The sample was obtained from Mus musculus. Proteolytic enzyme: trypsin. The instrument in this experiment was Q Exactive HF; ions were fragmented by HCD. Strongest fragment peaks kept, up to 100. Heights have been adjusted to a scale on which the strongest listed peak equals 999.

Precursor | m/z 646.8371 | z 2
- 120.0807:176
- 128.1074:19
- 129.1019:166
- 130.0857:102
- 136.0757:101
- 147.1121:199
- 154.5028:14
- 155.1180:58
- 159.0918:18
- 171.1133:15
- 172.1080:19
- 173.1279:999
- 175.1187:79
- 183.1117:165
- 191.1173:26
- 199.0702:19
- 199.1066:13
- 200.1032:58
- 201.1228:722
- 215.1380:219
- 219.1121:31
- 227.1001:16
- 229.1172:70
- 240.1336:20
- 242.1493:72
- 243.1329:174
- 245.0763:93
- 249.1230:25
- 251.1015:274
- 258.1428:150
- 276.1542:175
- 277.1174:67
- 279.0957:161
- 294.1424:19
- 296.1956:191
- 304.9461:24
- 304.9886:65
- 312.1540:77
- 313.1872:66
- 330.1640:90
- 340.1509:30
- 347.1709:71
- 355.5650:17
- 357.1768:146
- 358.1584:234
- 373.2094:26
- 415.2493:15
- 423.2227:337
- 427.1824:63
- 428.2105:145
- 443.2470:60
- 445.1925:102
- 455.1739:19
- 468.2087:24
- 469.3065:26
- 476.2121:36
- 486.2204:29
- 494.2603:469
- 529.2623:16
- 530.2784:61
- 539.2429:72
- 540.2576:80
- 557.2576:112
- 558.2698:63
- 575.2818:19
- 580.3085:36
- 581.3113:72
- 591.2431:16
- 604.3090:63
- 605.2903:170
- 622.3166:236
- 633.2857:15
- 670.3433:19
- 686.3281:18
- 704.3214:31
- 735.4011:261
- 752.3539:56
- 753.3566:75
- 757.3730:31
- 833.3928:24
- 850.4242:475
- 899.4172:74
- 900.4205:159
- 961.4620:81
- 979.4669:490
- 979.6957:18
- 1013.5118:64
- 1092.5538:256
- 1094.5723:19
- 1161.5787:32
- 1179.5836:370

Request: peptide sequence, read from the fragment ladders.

For the precursor at m/z 646.8371 in charge state 2+, the neutral mass is 1291.660 Da.

y-ion series, C-terminus onward, starting at 19.018 (water plus a proton):
y1 147.1121: +128.0943 = K
y2 276.1542: +129.0421 = E
y3 423.2227: +147.0685 = F
y4 494.2603: +71.0376 = A
y5 622.3166: +128.0563 = Q
y6 735.4011: +113.0845 = L/I
y7 850.4242: +115.0231 = D
y8 979.4669: +129.0427 = E
y9 1092.5538: +113.0869 = L/I
y10 1179.5836: +87.0298 = S
Step from the last y ion to MH+: 113.08 = L/I

We read the b series from the N-terminus, starting from a proton (1.007):
b2 201.1228: +200.1155 = a gap, perhaps L/I + S, or T + V
b4 443.2470: +242.1242 = a gap, perhaps E + L/I, or K + N
b5 558.2698: +115.0228 = D

The match is the peptide ISLEDIQAFEK. Its calculated mass is 1291.666 Da. Note that the steps do not separate L from I.

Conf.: 99%
Assigned peaks: 147.1121 y(1); 276.1542 y(2); 423.2227 y(3); 494.2603 y(4); 622.3166 y(5); 735.4011 y(6); 850.4242 y(7); 979.4669 y(8); 1092.5538 y(9); 1179.5836 y(10); 201.1228 b(2); 443.2470 b(4); 558.2698 b(5); 129.1019 y(1)-H2O; 130.0857 y(1)-NH3; 258.1428 y(2)-H2O; 604.3090 y(5)-H2O; 605.2903 y(5)-NH3; 833.3928 y(7)-NH3; 961.4620 y(8)-H2O; 1161.5787 y(10)-H2O; 183.1117 b(2)-H2O; 296.1956 b(3)-H2O; 540.2576 b(5)-H2O; 173.1279 a(2); 530.2784 a(5); 172.1080 int QA-CO; 191.1173 int AF-CO; 200.1032 int QA; 215.1380 int LE-CO; 219.1121 int AF; 229.1172 int DI; 242.1493 int IQ; 243.1329 int LE; 245.0763 int ED; 249.1230 int FE-CO; 277.1174 int FE; 312.1540 int SLE-H2O; 313.1872 int IQA; 330.1640 int SLE; 340.1509 int LED-H2O; 347.1709 int QAF; 357.1768 int DIQ; 358.1584 int LED; 428.2105 int DIQA; 445.1925 int SLED; 476.2121 int QAFE; 486.2204 int EDIQ; 120.0807 immonium F